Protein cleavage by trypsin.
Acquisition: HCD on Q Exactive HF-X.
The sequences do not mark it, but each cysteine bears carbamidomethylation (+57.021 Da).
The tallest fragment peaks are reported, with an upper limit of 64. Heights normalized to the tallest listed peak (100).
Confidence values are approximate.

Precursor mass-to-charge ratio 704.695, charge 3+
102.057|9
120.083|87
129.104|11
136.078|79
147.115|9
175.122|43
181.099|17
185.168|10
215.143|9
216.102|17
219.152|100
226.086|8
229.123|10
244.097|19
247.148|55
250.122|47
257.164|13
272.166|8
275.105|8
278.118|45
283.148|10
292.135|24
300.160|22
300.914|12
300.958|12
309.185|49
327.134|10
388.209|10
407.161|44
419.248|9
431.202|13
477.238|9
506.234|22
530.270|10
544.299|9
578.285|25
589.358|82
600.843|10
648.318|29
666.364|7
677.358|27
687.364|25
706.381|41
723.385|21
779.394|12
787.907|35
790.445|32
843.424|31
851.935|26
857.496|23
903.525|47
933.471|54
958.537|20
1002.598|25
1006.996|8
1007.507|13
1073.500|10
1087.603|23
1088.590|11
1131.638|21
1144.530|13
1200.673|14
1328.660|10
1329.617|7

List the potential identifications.
VFYQENMIETPLRENTK, secure, 99%

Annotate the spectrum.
{"219.15": "a2", "120.08": "immonium F", "136.08": "immonium Y", "247.15": "b2", "933.47": "y15^2", "787.91": "y13^2", "843.42": "y14-17^2", "851.94": "y14^2", "857.50": "y7", "723.39": "y12^2", "958.54": "y8", "1200.67": "y10", "1007.51": "y16^2 13C", "779.39": "y13-17^2", "129.10": "y1-18", "600.84": "y10^2", "544.30": "y9^2", "147.12": "y1", "102.06": "immonium E", "1007.00": "y16^2", "666.36": "y11^2"}

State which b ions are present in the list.
b2.

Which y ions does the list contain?
y1, y7, y8, y9, y10, y11, y12, y13, y14, y15 and y16.